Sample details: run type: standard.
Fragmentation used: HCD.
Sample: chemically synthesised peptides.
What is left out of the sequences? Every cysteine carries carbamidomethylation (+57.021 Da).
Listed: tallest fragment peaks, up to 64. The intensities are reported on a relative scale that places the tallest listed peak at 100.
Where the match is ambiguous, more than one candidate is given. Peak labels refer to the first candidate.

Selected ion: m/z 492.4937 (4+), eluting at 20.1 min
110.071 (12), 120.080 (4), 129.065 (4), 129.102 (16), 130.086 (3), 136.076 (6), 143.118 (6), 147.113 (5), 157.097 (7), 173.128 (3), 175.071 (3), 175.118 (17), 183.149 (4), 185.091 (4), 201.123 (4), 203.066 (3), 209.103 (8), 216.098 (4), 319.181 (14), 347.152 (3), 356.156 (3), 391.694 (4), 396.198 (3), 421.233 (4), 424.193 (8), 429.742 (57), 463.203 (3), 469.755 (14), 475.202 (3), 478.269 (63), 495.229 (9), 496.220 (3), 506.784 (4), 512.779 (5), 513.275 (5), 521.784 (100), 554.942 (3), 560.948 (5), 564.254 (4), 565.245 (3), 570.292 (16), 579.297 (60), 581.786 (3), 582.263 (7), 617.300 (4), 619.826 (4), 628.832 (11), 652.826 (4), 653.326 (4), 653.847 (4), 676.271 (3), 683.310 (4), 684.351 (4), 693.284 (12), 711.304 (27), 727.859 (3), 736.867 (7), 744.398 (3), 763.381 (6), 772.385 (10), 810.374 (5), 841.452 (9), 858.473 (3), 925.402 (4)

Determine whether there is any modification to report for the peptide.
No, none to report.

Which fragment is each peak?
521.784 y9 2+, 478.269 y8 2+, 579.297 y10 2+, 429.742 y7 2+, 711.304 b7, 175.118 y1, 570.292 y10-H2O 2+, 469.755 y8-NH3 2+, 319.181 y8 3+, 110.071 imm. H, 628.832 y11 2+, 772.385 y14 2+, 841.452 y7-NH3, 495.229 b5, 209.103 internal AH, 424.193 b4, 157.097 internal SP-CO, 736.867 y13 2+, 582.263 b6, 763.381 y14-H2O 2+, 512.779 y9-H2O 2+, 560.948 y15 3+, 513.275 y9-NH3 2+, 810.374 b8, 421.233 y7-NH3 2+, 216.098 b2, 619.826 y11-H2O 2+, 564.254 b6-H2O, 683.310 a7, 925.402 b9, 185.091 internal SP, 684.351 y12-H2O 2+, 396.198 a4, 744.398 y6-NH3, 858.473 y7, 727.859 y13-H2O 2+, 347.152 b7-H2O 2+, 463.203 b9 2+, 356.156 b7 2+, 203.066 internal DS, 175.071 internal DS-CO

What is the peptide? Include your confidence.
TNAHASEVDSPPSTRIER
Estimated probability: 99%

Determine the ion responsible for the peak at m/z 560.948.
m/z 560.948 corresponds to y15 3+, i.e. the last 15 residues (HASEVDSPPSTRIER), charge 3+.

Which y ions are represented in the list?
y1, y7, y8, y9, y10, y11, y13, y14 and y15.